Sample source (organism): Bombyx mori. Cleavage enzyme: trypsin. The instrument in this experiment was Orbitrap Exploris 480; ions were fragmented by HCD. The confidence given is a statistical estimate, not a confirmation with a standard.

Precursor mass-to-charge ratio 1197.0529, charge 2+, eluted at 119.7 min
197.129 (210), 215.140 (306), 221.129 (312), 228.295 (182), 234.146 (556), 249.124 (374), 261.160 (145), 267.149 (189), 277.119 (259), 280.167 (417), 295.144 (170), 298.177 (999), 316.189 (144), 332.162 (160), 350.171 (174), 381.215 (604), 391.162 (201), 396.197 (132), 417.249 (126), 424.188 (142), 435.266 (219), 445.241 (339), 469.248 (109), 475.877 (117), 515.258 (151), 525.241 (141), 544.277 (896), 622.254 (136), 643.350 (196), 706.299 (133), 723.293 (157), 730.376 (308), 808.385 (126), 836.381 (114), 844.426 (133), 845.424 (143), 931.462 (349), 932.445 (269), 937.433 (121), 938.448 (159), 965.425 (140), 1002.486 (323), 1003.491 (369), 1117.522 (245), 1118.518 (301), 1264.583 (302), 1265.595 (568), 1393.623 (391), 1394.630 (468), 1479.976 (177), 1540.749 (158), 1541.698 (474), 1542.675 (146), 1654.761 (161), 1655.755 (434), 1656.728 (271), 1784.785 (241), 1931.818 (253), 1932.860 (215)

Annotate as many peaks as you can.
ion	m/z
y(2) +SK	234.15
y(3) +F	381.22
y(4) +Y	544.28
y(5) +V	643.35
y(6) +S	730.38
y(7) +N	844.43
y(8) +S	931.46
y(9) +A	1002.49
y(10) +D	1117.52
y(11) +F	1264.58
y(12) +E	1393.62
y(14) +NF	1654.76
b(2) +LT	215.14
b(3) +T	316.19
b(2)-H2O	197.13
b(3)-H2O	298.18
b(4)-H2O	445.24
b(7)-NH3	836.38
int TF-CO	221.13
int TF	249.12
int FF-CO	267.15
int FE	277.12
int FF	295.14
int TTF-H2O	332.16
int TTF	350.17
int FEN	391.16
int TFF	396.20
int FFE	424.19
int TFFE	525.24
y(7) isotope	845.42
y(9) isotope	1003.49
y(10) isotope	1118.52
y(12) isotope	1394.63

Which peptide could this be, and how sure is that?
LTTFFENFEFDASNSVYFSK, probability 99%

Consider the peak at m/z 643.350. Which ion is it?
Ion: y(5). m/z: 643.350. Corresponds to the last 5 residues (VYFSK), charge 1+.